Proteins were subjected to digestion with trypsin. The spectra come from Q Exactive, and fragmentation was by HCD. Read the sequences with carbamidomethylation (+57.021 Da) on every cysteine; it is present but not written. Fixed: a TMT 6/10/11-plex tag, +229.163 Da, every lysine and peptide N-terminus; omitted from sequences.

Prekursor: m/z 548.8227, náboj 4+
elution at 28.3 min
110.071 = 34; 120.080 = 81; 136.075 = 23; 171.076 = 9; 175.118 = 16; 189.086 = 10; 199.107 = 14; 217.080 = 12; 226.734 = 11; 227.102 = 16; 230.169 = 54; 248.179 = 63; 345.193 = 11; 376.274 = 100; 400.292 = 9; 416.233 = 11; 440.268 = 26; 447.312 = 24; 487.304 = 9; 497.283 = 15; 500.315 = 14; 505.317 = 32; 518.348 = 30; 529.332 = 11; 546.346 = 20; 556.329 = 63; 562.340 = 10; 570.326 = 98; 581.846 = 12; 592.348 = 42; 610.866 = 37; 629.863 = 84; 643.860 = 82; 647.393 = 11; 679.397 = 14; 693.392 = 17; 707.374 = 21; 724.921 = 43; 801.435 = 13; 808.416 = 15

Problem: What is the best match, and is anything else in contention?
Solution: KLVYEELDPEAAK
Chance of being right: 0.99

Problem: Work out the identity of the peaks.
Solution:
136.075	immonium Y
230.169	cleaved tag
376.274	y1+
400.292	b3++
447.312	y2+
518.348	y3+
546.346	b5++
610.866	b6++
647.393	y4+
724.921	b8++